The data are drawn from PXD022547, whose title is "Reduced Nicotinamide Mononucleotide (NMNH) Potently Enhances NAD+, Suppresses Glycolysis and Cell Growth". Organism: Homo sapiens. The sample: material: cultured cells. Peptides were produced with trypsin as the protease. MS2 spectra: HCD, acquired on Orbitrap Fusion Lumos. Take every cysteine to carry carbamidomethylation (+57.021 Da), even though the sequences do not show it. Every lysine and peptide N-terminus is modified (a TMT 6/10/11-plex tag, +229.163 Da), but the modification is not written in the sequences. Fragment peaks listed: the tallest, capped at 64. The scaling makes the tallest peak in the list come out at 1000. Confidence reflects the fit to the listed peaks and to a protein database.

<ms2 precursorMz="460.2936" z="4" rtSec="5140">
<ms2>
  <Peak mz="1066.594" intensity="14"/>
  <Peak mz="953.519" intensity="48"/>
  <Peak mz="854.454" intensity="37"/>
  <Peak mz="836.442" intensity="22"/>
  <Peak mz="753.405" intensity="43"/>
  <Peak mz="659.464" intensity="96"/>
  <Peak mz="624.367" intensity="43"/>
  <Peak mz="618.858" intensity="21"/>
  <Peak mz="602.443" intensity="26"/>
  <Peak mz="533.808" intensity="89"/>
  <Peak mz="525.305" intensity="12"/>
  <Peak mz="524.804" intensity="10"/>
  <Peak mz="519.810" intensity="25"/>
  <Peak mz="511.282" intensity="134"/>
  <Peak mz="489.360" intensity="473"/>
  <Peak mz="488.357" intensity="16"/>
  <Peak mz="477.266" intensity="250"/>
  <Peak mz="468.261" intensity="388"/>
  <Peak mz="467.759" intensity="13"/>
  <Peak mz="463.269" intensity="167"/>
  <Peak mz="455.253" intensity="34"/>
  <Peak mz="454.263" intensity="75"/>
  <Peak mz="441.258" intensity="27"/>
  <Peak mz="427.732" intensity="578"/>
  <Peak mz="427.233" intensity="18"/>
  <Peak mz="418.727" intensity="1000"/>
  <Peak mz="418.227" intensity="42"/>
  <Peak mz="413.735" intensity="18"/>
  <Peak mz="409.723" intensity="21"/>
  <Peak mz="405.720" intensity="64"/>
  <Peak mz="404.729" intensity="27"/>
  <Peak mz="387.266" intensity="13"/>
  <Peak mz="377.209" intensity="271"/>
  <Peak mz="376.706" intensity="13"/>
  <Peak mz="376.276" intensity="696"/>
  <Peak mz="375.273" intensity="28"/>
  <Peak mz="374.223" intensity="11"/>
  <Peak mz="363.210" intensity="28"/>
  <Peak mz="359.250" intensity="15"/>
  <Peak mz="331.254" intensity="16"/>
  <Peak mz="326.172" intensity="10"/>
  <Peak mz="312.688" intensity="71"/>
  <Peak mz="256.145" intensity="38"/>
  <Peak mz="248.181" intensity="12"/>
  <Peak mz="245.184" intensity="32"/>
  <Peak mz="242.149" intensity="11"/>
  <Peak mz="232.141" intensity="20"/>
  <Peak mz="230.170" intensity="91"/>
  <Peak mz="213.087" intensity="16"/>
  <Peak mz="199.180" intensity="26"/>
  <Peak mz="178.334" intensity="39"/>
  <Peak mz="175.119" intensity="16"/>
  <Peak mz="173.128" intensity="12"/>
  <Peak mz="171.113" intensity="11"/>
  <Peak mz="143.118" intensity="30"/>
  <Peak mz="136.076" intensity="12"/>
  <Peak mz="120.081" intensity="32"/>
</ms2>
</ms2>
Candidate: SGHLETVILGLLK (prob. 0.99)
Elemental formula: C79[13C]8H150N18[15N]2O22; Calculated mass: 1837.1443 Da; Error: +0.6 ppm; Share of listed intensity explained: 84%; Backbone bonds with an ion: 11 of 12; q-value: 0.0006; Specificity: one end was not made by the enzyme; Order not shown by the fragments: S1-G2
Explained peaks:
| m/z | ion |
|---|---|
| 143.118 | internal LG-CO |
| 171.113 | internal LG |
| 230.170 | cleaved tag |
| 245.184 | y2++ |
| 256.145 | b3++ |
| 312.688 | b4++ |
| 359.250 | y1-NH3 |
| 374.223 | b2 |
| 376.276 | y1 |
| 377.209 | b5++ |
| 418.727 | b6-H2O++ |
| 427.732 | b6++ |
| 468.261 | b7-H2O++ |
| 477.266 | b7++ |
| 489.360 | y2 |
| 511.282 | b3 |
| 524.804 | b8-H2O++ |
| 525.305 | b8-H2O++ 13C |
| 533.808 | b8++ |
| 602.443 | y3 |
| 618.858 | b10++ |
| 624.367 | b4 |
| 659.464 | y4 |
| 753.405 | b5 |
| 836.442 | b6-H2O |
| 854.454 | b6 |
| 953.519 | b7 |